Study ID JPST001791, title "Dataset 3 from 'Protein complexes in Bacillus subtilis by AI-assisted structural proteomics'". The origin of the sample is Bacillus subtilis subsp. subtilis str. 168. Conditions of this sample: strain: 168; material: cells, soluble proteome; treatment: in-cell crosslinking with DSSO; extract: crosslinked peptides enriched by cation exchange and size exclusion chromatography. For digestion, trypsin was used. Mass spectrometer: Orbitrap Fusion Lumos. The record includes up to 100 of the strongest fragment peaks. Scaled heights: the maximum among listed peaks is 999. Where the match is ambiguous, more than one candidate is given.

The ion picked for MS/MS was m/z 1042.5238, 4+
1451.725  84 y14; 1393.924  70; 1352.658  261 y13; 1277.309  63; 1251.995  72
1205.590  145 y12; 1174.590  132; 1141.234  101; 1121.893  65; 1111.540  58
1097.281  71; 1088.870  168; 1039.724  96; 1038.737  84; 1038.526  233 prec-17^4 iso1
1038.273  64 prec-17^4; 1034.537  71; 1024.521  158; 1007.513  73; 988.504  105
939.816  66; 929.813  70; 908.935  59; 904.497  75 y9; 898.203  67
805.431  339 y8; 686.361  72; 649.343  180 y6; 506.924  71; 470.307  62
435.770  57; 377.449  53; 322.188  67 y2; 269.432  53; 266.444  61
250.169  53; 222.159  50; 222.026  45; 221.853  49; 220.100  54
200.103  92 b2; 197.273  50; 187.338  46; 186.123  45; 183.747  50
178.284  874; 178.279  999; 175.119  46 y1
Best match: AQM(ox)TMIQAITDALRTELKNDENVLVFGEDVGVNGGVFR
Match confidence: very weak, 30%
Alternative assignments: AQMTM(ox)IQAITDALRTELKNDENVLVFGEDVGVNGGVFR [very weak, 25%]; something else [weak, 45%]
Localization is not certain.